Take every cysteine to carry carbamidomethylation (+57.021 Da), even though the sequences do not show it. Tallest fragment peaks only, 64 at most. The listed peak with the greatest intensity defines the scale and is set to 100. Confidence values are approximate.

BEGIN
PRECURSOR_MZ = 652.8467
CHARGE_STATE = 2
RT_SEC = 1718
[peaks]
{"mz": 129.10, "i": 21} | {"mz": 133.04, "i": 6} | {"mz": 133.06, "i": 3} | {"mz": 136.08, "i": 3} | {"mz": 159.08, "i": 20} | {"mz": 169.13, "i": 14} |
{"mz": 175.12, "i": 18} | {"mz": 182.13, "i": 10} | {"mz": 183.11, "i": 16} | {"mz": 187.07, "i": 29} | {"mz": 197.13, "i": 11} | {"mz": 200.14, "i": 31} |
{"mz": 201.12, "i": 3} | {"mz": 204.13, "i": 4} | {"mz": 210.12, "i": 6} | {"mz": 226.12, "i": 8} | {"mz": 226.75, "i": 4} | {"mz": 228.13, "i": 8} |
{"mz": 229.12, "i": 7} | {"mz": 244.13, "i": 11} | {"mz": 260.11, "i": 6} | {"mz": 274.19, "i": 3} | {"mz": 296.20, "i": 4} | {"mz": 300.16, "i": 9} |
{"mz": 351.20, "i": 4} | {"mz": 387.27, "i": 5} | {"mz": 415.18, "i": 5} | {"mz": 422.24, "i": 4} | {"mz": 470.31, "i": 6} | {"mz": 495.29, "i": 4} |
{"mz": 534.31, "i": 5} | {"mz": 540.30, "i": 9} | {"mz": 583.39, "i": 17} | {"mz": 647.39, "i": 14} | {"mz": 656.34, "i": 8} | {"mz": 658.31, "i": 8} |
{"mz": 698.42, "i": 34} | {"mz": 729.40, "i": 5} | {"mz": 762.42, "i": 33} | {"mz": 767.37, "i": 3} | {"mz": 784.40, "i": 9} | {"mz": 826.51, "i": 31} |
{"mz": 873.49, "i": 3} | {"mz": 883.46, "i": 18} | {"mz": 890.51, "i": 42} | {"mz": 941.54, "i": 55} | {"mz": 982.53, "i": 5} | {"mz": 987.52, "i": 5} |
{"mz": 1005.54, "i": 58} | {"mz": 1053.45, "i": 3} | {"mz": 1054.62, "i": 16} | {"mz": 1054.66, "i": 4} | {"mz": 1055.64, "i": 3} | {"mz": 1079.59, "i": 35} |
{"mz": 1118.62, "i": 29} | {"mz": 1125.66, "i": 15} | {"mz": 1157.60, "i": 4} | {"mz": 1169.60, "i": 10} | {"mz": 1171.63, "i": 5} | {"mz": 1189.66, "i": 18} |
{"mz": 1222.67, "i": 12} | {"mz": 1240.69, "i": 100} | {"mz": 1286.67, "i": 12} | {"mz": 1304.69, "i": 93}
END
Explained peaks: {"a2": 159.08, "y1": 175.12, "b2": 187.07, "y2": 274.19, "b3": 300.16, "y3": 387.27, "b4": 415.18, "y4-CH4SO": 470.31, "y4": 534.31, "y5-CH4SO": 583.39, "y5": 647.39, "b6": 658.31, "y6-CH4SO": 698.42, "y6": 762.42, "y7-CH4SO": 826.51, "y7-NH3": 873.49, "y7": 890.51, "y8-CH4SO": 941.54, "y8-H2O": 987.52, "y8": 1005.54, "y9-CH4SO": 1054.62, "y9": 1118.62, "y10-CH4SO": 1125.66, "y10": 1189.66, "parent": 1304.69}
Proposed sequence: DALDKDLM(+15.99)LVR (prob. 0.99)
PTMs: oxidation on M8; Molecular formula: C55H97N15O19S; Error: -1.3 ppm; Matched intensity: 57%; Bond coverage: 10 of 10; Cleavage: one end was not made by the enzyme

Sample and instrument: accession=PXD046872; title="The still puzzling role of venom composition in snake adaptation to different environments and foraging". Sample conditions: material: venom (pooled per species); extract: in-solution tryptic digest (FASP); setting: wild-caught, Amazon rainforest. The proteins were cleaved with trypsin. What were the spectra measured on? Orbitrap Exploris 480.